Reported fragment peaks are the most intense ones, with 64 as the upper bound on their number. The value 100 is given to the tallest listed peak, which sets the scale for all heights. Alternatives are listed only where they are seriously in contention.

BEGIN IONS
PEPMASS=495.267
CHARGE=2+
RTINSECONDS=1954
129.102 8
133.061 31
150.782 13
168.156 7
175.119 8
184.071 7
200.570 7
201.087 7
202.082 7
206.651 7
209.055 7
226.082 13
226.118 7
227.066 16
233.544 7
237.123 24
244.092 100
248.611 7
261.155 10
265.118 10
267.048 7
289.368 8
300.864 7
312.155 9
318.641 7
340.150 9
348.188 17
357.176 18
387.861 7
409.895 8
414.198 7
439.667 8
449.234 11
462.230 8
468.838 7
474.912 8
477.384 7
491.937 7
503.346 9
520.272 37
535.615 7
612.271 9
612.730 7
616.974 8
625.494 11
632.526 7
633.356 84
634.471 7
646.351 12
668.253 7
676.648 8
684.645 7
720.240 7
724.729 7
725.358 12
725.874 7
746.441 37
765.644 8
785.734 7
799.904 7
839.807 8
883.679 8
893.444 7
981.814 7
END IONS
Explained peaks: y2 +NK 261.155, y3 +S 348.188, y4 +T 449.234, y5 +A 520.272, y6 +L 633.356, y7 +I 746.441, b2 +DQ 244.092, b3 +I 357.176, y1-H2O 129.102, b2-H2O 226.082, b2-NH3 227.066, b3-NH3 340.150, internal-SN-H2O 184.071, internal-SN 202.082
Ranked matches:
- DQILATSNK (99%)
Modifications: none
Chemical formula: C41H72N12O16
Matched intensity: 47%
Backbone bonds with an ion: 6 of 8

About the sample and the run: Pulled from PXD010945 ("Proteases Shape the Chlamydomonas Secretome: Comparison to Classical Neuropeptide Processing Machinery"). Sample organism: Chlamydomonas reinhardtii. Soluble secretome of mating Chlamydomonas reinhardtii gametes (plus and minus mixed) was analysed to find proteases and cleaved extracellular matrix proteins such as pherophorins. Proteins were fractionated by SDS-PAGE gel slices and identified by LC-MS/MS. Runs are replicate secretome preparations without a comparison between conditions. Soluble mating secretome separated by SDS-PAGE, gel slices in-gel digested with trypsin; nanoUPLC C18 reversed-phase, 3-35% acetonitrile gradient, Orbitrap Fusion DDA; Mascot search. Experimental condition: material: soluble secretome of mating gametes; extract: SDS-PAGE gel slice, tryptic digest. Proteins were digested with trypsin. Source instrument: Orbitrap Fusion.